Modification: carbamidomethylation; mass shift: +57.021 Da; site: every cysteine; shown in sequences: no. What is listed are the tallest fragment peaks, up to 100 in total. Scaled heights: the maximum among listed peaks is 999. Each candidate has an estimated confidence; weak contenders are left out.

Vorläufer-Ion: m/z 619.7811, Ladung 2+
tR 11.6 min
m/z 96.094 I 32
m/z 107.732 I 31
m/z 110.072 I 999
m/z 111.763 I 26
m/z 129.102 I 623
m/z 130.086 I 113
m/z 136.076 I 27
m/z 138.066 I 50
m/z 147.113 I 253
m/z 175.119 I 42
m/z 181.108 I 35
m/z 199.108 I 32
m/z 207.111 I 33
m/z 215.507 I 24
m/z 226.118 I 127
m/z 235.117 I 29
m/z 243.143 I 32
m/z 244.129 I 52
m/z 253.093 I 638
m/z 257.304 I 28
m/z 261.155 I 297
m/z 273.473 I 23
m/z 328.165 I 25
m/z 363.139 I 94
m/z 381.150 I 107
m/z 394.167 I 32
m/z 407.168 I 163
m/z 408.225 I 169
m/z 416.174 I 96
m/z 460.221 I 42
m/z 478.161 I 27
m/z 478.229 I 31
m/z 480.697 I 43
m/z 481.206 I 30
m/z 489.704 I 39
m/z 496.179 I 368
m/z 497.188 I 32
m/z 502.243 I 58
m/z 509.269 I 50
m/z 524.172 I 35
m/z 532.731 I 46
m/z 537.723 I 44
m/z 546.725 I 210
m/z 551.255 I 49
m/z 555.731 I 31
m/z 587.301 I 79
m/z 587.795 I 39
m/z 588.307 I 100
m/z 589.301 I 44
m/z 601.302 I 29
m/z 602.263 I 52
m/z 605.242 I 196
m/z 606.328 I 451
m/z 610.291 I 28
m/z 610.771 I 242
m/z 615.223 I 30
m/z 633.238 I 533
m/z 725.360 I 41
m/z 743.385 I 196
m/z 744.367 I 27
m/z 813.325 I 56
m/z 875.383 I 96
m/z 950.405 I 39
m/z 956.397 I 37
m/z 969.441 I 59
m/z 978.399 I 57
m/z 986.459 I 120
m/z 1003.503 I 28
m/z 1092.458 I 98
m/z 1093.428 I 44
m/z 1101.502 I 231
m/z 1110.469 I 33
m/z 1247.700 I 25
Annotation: 110.072 (Imm-H), 253.093 (b2), 129.102 (y1-18), 633.238 (b5), 606.328 (y5), 496.179 (b4), 261.155 (y2), 147.113 (y1), 610.771 (prec-18^2), 1101.502 (y9), 546.725 (b9^2), 605.242 (a5), 743.385 (y6), 408.225 (y3), 407.168 (b7-18^2), 986.459 (y8), 130.086 (y1-17), 381.150 (b3), 588.307 (y5-18), 1092.458 (b9), 416.174 (b7^2), 363.139 (b3-18), 969.441 (y8-17), 978.399 (b8), 813.325 (b7-18), 244.129 (y2-17), 509.269 (y4), 551.255 (y9^2), 537.723 (b9-18^2), 589.301 (y5-17), 480.697 (b8-18^2), 460.221 (internal-PTFN), 725.360 (y6-18), 950.405 (a8), 489.704 (b8^2), 243.143 (y2-18), 199.108 (internal-PT), 615.223 (b5-18), 235.117 (internal-HP), 478.161 (b4-18)
Proposed sequence: HDQDHPTFNK, 0.99
Calculated mass: 1237.5476 Da | Precursor error: +0.0 ppm | Matched intensity: 84% | Source protein: Alpha-1-antitrypsin (SERPINA1, P01009) | Specificity: one end was not made by the enzyme | Order not shown by the fragments: none

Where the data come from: The peptides result from digestion with trypsin.